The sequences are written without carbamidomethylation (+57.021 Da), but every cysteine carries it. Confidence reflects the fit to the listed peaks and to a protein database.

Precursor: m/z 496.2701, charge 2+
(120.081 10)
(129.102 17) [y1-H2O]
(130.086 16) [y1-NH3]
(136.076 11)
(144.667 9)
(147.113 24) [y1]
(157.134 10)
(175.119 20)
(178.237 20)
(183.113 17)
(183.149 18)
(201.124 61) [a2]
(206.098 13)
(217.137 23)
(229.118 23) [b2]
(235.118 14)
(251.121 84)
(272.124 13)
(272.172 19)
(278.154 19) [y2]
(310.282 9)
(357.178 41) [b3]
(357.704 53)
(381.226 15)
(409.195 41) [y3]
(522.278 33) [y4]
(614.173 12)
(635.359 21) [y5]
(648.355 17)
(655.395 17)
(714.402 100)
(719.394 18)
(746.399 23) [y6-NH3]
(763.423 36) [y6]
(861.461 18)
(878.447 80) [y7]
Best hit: LDQLLMMK
Assignment confidence: very high
Chemical formula: C43H78N10O12S2
Theoretical neutral mass: 990.5242 Da
Precursor error: +1.4 ppm
Share of listed intensity explained: 45%
Measured neutral mass: 990.526 Da

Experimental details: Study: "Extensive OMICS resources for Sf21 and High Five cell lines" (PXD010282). The study covers Spodoptera frugiperda and Trichoplusia ni. Sample details: strain: High Five; material: cells; extract: tryptic peptides, high pH reversed-phase prefractionated; method: MaxQuant Andromeda peak list, HCD FTMS. Proteolysis: trypsin. Peaks come from MaxQuant's processed lists, in which most multiply charged fragments are given as 1+.